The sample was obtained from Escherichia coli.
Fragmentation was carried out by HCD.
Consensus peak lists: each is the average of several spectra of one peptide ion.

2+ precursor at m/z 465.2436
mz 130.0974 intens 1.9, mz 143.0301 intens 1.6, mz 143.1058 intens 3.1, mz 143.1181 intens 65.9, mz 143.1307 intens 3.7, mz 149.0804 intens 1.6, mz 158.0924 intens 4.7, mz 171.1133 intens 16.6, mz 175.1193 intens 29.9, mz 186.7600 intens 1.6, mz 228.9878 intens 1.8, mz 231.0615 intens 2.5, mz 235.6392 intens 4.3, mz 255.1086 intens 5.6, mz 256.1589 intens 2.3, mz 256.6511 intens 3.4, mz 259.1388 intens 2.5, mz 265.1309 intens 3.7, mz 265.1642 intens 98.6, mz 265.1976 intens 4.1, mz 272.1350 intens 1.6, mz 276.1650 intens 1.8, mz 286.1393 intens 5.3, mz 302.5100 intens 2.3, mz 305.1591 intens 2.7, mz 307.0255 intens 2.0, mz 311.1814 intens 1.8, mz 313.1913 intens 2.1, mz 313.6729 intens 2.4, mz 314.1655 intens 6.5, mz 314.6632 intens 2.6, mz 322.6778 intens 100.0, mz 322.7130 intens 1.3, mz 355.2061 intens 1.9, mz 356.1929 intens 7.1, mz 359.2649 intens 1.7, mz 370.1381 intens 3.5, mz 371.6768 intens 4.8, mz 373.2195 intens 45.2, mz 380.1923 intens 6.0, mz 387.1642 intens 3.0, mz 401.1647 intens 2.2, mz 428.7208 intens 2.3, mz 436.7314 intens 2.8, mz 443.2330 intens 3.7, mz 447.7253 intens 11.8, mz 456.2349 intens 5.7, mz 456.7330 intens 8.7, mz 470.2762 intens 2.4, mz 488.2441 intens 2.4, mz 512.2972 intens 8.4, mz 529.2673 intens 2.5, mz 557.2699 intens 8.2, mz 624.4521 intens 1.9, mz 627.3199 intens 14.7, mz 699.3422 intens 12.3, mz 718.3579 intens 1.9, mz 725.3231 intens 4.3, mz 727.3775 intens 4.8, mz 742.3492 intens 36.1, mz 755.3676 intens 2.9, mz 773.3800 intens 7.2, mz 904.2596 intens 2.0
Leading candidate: GLDDRPTR - high
Molecular formula: C37H64N14O14 | Theoretical neutral mass: 928.4726 Da | Matched intensity: 83% | Source protein: Propionate--CoA ligase (prpE, P77495) | Residues the ladder does not order: none
Assignments: y1 at 175.1193; y2 at 276.1650; y3 at 373.2195; y4++ at 265.1642; y5++ at 322.6778; y6++ at 380.1923; y7++ at 436.7314; b2 at 171.1133; b3 at 286.1393; b4 at 401.1647; b5 at 557.2699; b7 at 755.3676; y1-NH3 at 158.0924; y2-NH3 at 259.1388; y3-H2O at 355.2061; y3-NH3 at 356.1929; y4-NH3 at 512.2972; y4-H2O++ at 256.1589; y4-NH3++ at 256.6511; y5-NH3 at 627.3199; y5-H2O++ at 313.6729; y5-NH3++ at 314.1655; y6-NH3 at 742.3492; y6-NH3++ at 371.6768; a2 at 143.1181; a5 at 529.2673; a7 at 727.3775; precursor-H2O++ at 456.2349; precursor-NH3++ at 456.7330; int DD at 231.0615; int DR at 272.1350; int DDR at 387.1642; y5-NH3++ iso1 at 314.6632